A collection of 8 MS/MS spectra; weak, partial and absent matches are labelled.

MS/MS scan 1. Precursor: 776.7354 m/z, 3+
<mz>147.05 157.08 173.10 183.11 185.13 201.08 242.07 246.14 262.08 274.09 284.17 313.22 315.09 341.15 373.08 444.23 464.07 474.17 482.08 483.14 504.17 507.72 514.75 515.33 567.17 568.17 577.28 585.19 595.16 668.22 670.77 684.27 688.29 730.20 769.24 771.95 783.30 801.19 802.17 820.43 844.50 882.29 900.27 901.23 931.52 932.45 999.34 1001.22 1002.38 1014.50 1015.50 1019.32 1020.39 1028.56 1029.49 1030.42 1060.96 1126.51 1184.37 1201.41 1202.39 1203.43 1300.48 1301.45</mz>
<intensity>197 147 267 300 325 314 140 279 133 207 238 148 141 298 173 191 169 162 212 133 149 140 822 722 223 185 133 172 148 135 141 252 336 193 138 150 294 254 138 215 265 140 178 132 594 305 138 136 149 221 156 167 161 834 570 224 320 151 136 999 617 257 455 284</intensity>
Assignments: {"147.05": "y1", "246.14": "y2", "444.23": "y4", "688.29": "y6", "844.50": "y8", "931.52": "y9", "1028.56": "y10", "514.75": "y10(2+)", "1014.50": "y20(2+)", "201.08": "b2", "999.34": "b10", "1201.41": "b12", "1300.48": "b13", "183.11": "b2-H2O", "284.17": "b3-H2O", "274.09": "a3", "173.10": "a2 or y3(2+)", "932.45": "y9 M+1", "1029.49": "y10 M+1", "1202.39": "b12 M+1", "1301.45": "b13 M+1"}
Candidates, best first: {"VTTVASHTSDSDVPSGVTE[Methyl]VVVK": "85%", "none of these": "15%"}

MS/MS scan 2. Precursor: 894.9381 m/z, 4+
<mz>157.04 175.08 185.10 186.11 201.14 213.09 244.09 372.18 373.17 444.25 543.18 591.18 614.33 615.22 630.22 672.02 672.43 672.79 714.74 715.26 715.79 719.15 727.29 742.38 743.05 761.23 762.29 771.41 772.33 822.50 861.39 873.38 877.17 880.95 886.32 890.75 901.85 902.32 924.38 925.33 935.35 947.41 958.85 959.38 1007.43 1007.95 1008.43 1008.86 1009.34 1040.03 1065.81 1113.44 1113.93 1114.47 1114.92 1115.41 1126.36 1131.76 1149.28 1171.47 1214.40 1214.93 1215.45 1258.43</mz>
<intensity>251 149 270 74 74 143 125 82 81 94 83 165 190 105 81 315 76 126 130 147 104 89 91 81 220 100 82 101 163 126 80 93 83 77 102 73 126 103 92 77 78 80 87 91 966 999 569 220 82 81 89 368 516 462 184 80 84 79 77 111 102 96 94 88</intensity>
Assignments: {"175.08": "y1", "444.25": "y4", "543.18": "y5", "614.33": "y6", "727.29": "y7", "947.41": "y9", "901.85": "y16(2+)", "1007.95": "y18(2+)", "672.02": "y18(3+)", "1113.93": "y20(2+)", "743.05": "y20(3+)", "1171.47": "y21(2+)", "1214.93": "y22(2+)", "1258.43": "y23(2+)", "1131.76": "y30(3+)", "185.10": "b2", "591.18": "b5", "719.15": "b6", "873.38": "y8-NH3", "157.04": "a2 or y1-H2O", "958.85": "y17(2+) or b17-H2O(2+)"}
Candidates, best first: {"LAENYKSQQSSDPDPNC[Carbamidomethyl]VDRPVEGYLAVAVVR": "99%"}

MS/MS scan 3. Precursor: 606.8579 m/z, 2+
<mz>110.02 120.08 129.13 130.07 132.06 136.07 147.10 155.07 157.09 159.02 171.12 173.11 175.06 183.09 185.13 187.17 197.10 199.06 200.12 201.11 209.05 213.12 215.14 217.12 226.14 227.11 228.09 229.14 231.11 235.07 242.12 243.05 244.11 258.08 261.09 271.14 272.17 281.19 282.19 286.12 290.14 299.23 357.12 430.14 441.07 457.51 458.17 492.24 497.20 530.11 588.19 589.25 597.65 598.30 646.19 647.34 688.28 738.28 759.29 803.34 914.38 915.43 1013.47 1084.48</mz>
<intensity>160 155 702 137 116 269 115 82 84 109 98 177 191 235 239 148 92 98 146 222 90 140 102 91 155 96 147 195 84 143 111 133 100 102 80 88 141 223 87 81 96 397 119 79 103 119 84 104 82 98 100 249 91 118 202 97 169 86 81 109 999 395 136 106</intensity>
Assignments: {"175.06": "y1", "272.17": "y2", "688.28": "y6", "914.38": "y8", "1013.47": "y9", "1084.48": "y10", "200.12": "b2", "299.23": "b3", "157.09": "y1-H2O", "183.09": "b2-NH3", "281.19": "b3-H2O", "271.14": "a3", "120.08": "imm. F", "915.43": "y8 M+1"}
Candidates, best first: {"KAVPEGFVIPR": "99%"}

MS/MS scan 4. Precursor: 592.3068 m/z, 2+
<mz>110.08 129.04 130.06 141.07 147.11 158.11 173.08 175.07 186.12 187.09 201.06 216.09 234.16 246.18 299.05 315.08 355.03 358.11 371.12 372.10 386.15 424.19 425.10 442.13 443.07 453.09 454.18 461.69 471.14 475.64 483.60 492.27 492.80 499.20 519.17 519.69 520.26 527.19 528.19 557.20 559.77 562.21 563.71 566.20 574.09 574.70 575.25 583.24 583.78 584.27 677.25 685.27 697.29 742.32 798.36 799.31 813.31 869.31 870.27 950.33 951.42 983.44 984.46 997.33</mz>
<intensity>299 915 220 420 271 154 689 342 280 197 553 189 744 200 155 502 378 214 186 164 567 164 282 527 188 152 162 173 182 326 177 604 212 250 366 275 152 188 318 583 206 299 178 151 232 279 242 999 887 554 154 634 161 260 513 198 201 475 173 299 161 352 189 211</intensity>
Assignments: {"147.11": "y1", "234.16": "y2", "371.12": "y3", "442.13": "y4", "557.20": "y5", "685.27": "y6", "798.36": "y7", "869.31": "y8", "983.44": "y9", "492.27": "y9(2+)", "563.71": "y10(2+)", "201.06": "b2", "315.08": "b3", "386.15": "b4", "499.20": "b5", "742.32": "b7", "813.31": "b8", "950.33": "b9", "475.64": "b9(2+)", "519.17": "b10(2+)", "129.04": "y1-H2O", "216.09": "y2-H2O", "424.19": "y4-H2O", "425.10": "y4-NH3", "173.08": "a2", "358.11": "a4", "471.14": "a5", "583.24": "precursor-H2O(2+)", "110.08": "imm. H", "443.07": "y4 M+1", "799.31": "y7 M+1", "870.27": "y8 M+1", "951.42": "b9 M+1", "984.46": "y9 M+1"}
Candidates, best first: {"GE[Methyl]NALKDAHSK": "90%"}

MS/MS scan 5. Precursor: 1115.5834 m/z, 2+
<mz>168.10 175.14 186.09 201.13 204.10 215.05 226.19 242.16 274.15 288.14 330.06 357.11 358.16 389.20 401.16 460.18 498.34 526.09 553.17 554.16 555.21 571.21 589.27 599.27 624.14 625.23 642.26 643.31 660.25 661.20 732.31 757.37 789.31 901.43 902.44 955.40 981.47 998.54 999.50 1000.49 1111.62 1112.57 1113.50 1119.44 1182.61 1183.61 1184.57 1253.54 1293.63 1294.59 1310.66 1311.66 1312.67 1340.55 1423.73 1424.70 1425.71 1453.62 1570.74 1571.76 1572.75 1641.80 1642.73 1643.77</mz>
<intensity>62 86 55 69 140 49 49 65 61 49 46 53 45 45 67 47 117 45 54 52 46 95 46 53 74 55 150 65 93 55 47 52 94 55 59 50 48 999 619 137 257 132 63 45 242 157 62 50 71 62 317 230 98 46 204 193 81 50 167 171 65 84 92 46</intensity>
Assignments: {"175.14": "y1", "288.14": "y2", "401.16": "y3", "498.34": "y4", "599.27": "y5", "757.37": "y7", "901.43": "y9", "998.54": "y10", "1111.62": "y11", "1182.61": "y12", "1310.66": "y13", "1423.73": "y14", "1570.74": "y15", "1641.80": "y16", "389.20": "b4", "589.27": "b6", "660.25": "b7", "1119.44": "b11", "981.47": "y10-NH3", "1293.63": "y13-NH3", "242.16": "b3-H2O", "571.21": "b6-H2O", "642.26": "b7-H2O", "789.31": "b8-H2O", "902.44": "b9-H2O", "643.31": "b7-H2O M+1", "999.50": "y10 M+1", "1112.57": "y11 M+1", "1183.61": "y12 M+1", "1294.59": "y13-NH3 M+1", "1311.66": "y13 M+1", "1424.70": "y14 M+1", "1571.76": "y15 M+1", "1642.73": "y16 M+1"}
Candidates, best first: {"STAEGE[Methyl]AFIQALPGSGTTPLLR": "40%", "STAE[Methyl]GEAFIQALPGSGTTPLLR": "35%", "none of these": "25%"}
These differ only in where the modification sits.

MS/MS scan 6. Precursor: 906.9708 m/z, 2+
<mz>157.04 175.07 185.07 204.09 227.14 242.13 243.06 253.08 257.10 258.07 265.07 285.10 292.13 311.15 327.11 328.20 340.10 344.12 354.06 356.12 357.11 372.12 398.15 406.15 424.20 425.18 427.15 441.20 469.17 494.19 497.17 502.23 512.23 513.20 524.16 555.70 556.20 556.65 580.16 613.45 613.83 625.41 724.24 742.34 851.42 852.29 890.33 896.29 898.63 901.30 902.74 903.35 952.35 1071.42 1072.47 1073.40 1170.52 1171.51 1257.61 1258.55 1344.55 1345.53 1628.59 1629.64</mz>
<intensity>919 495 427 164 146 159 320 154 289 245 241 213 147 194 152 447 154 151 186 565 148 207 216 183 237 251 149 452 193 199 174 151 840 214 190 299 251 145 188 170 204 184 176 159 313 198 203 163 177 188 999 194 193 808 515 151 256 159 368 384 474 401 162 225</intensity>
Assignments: {"512.23": "y4", "1071.42": "y11", "1257.61": "y13", "1344.55": "y14", "1628.59": "y18", "185.07": "b2", "242.13": "b3", "356.12": "b5", "469.17": "b6", "556.20": "b7", "742.34": "b9", "494.19": "y4-H2O", "724.24": "b9-H2O", "157.04": "a2", "328.20": "a5", "441.20": "a6", "625.41": "y5 or b8-H2O", "1170.52": "y12 or b15-H2O", "357.11": "b5 M+1", "513.20": "y4 M+1", "1072.47": "y11 M+1", "1345.53": "y14 M+1"}
Candidates, best first: {"AIGGGLSSVGGGSSTIKYTT": "90%"}

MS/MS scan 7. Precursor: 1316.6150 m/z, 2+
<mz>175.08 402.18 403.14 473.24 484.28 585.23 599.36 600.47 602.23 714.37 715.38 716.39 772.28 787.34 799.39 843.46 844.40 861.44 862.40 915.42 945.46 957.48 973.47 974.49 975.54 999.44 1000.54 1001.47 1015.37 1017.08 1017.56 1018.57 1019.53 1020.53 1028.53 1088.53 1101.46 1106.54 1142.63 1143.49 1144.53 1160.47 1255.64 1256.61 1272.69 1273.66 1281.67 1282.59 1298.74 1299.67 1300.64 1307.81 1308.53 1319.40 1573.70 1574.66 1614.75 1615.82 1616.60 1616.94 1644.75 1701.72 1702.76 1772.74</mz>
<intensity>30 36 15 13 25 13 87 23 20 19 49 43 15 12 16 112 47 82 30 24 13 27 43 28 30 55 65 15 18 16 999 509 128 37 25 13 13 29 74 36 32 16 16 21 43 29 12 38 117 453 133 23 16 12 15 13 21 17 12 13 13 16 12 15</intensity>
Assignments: {"175.08": "y1", "402.18": "b5", "715.38": "b8-NH3", "843.46": "b9-NH3", "1142.63": "b13-H2O", "1307.81": "precursor-H2O(2+)", "844.40": "b9-NH3 M+1"}
Candidates, best first: {"VTGSGTQTQAGATQTVEQDSSHQTGR": "90%"}

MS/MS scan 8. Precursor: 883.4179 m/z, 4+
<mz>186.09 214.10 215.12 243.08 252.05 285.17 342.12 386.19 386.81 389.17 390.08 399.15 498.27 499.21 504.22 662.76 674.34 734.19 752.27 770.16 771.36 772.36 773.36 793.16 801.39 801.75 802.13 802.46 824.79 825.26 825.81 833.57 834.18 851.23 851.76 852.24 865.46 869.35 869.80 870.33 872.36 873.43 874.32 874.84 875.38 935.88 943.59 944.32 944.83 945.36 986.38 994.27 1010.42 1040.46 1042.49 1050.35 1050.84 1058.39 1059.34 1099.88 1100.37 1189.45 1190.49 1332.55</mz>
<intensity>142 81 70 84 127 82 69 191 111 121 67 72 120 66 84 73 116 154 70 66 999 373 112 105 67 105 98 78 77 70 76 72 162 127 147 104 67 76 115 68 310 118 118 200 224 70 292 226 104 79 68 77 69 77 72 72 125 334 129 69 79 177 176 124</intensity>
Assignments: {"389.17": "y3", "504.22": "y4", "674.34": "y6", "771.36": "y7", "872.36": "y8", "943.59": "y9", "1058.39": "y10", "1189.45": "y11", "1332.55": "y12", "252.05": "b2", "770.16": "b6", "801.75": "b13(2+)", "851.23": "b14(2+)", "944.32": "b16(2+)", "1050.35": "b18(2+)", "1099.88": "b19(2+)", "1040.46": "y10-H2O", "772.36": "y7 M+1", "873.43": "y8 M+1", "1059.34": "y10 M+1"}
Candidates, best first: {"NHEEEMKEFSNQVVGQVNVE[Methyl]MDATPGIDLTR": "90%"}

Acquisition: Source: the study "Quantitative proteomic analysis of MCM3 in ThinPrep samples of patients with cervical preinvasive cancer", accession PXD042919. The sample was taken from Homo sapiens. Pilot clinical proteomics study testing whether proteins measured in residual ThinPrep cervical cytology samples (notably MCM3 and EVPL) can discriminate women with no lesion (NILM), ASC-US and low-grade lesion or worse (≥LSIL). These runs are the label-free DDA shotgun analyses of individual patient ThinPrep samples, measured in monthly batches on two Orbitrap instruments; targeted PRM was used for quantification. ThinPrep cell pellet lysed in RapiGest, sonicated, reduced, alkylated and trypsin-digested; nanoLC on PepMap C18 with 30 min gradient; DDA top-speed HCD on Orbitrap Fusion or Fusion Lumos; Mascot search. Digestion: trypsin. Low-resolution MS/MS; allow 0.5 m/z on fragment masses.